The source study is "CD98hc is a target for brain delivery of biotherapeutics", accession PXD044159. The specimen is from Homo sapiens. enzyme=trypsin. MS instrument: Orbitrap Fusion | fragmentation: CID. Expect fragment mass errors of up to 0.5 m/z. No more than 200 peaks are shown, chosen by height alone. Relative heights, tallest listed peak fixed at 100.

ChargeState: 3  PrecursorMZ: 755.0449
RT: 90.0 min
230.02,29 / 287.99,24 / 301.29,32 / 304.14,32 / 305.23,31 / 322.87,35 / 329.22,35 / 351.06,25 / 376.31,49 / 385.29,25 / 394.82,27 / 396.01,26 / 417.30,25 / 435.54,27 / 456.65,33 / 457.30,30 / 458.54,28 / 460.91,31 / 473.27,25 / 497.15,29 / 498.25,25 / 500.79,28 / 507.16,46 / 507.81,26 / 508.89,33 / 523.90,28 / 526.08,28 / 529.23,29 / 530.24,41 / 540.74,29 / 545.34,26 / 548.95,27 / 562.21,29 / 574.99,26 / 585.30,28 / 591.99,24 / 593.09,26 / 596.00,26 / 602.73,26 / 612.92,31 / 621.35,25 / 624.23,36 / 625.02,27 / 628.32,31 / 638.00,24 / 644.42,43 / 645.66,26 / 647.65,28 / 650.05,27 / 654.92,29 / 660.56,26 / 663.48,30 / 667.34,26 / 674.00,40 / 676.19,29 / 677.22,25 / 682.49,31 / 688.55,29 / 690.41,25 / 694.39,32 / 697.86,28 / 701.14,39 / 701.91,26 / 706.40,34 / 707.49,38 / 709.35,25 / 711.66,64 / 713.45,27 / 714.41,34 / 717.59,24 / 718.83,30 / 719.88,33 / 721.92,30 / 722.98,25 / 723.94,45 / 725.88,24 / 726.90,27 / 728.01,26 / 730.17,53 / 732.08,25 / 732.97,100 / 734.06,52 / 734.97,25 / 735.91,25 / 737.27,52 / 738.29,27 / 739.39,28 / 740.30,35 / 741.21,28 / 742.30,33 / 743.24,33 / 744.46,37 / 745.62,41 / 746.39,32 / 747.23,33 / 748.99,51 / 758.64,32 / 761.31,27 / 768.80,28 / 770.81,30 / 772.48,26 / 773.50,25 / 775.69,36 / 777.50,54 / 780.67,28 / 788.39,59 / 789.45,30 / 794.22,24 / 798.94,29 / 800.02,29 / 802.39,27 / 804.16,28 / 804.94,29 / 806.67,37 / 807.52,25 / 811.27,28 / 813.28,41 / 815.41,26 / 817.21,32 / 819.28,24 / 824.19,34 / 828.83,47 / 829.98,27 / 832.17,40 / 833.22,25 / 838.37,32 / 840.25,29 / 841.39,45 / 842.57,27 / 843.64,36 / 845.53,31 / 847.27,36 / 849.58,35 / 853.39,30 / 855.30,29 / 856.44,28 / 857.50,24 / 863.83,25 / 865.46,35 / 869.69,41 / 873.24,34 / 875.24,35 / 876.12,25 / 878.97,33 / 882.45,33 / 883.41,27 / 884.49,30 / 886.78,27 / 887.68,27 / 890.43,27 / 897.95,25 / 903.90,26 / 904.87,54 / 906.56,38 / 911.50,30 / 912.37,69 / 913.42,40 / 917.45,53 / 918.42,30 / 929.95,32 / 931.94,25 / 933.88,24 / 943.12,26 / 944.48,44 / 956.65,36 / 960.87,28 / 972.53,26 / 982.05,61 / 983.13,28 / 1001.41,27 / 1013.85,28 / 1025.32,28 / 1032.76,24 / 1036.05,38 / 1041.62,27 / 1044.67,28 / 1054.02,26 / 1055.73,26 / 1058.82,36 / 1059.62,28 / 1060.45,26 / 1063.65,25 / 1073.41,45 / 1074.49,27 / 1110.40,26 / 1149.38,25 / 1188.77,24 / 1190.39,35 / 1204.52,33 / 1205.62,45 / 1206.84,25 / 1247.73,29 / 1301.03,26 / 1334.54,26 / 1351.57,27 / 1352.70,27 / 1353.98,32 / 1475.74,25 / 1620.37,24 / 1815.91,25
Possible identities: {"(+229.16)-APQEADAFMGVESGHMK(+229.16)": 0.99}
Modifications: a TMT 6/10/11-plex tag on the N-terminus and a TMT 6/10/11-plex tag on K17; Matched intensity: 19%; Bonds covered: 14 of 16; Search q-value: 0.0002
Fragment matches: 912.37 is b7; 982.05 is y16++; 788.39 is y5; 917.45 is y6; 748.99 is p-H2O+++; 376.31 is y1; 507.16 is y2; 1073.41 is y8; 841.39 is b6; 944.48 is b16++; 644.42 is y3; 530.24 is b8++; 869.69 is y14++; 913.42 is b7 M+1; 674.00 is b11++; 701.14 is y4; 624.23 is b10++; 1190.39 is b9; 1204.52 is y9; 878.97 is b15++; 301.29 is b1; 918.42 is y6 M+1; 789.45 is y5 M+1; 804.94 is y13++; 1352.70 is y10 M+1; 842.57 is b6 M+1; 1074.49 is y8 M+1; 1351.57 is y10; 596.00 is b9++; 602.73 is y9++; 709.35 is b5-NH3; 1475.74 is b12